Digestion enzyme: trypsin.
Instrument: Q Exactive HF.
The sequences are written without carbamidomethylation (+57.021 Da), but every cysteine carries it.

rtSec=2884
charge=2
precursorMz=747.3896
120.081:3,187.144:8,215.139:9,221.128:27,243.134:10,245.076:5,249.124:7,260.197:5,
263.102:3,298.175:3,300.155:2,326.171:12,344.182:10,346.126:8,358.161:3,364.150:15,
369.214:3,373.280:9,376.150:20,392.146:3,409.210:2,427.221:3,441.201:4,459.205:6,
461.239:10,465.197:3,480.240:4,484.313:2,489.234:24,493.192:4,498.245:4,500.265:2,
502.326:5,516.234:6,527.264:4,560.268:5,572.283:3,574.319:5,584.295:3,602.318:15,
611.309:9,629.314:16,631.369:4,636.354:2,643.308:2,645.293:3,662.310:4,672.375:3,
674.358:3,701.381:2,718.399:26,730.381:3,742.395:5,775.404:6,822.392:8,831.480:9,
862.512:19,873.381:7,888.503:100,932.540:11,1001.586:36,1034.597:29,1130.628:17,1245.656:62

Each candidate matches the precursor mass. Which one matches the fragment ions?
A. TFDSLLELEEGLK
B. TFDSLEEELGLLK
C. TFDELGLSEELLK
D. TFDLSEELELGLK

TFDELGLSEELLK, choice C.

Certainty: 99%
Ion assignments: y2 at 260.197; y3 at 373.280; y4 at 502.326; y5 at 631.369; y6 at 718.399; y7 at 831.480; y8 at 888.503; y9 at 1001.586; y10 at 1130.628; y11 at 1245.656; b2 at 249.124; b3 at 364.150; b4 at 493.192; y4-H2O at 484.313; b6-H2O at 645.293; a2 at 221.128; a4 at 465.197; int(EL-CO) at 215.139; int(EL) at 243.134; int(DE) at 245.076; int(FD) at 263.102; int(ELG) at 300.155; int(SEE) at 346.126; int(DEL) at 358.161; int(FDE) at 392.146; int(LSEE) at 459.205; imm(F) at 120.081